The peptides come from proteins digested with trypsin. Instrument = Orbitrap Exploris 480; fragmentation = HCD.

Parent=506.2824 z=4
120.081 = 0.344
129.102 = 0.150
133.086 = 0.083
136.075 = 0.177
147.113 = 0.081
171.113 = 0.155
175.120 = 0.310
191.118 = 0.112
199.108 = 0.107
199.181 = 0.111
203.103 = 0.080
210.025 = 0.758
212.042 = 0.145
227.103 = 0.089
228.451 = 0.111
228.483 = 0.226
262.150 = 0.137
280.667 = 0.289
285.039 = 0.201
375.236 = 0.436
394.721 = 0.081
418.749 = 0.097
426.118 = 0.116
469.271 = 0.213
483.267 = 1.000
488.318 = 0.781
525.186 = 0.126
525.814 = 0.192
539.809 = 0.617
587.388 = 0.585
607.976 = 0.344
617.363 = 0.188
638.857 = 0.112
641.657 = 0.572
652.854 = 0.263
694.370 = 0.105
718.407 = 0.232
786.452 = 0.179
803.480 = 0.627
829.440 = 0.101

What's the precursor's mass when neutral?
2021.100 Da, from (m/z − 1.00728) × 4.

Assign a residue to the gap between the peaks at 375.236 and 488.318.
A residue mass of 113.084, that of leucine or isoleucine (L/I), matches the observed gap of 113.082.

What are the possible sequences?
- RRQQPGIELPETELSLR 99%

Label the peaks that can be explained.
175.120 is y1, 375.236 is y3, 418.749 is b7(2+), 483.267 is b8(2+), 488.318 is y4, 539.809 is b9(2+), 617.363 is y5, 652.854 is b11(2+), 694.370 is b12-H2O(2+), 718.407 is y6, 829.440 is y7-H2O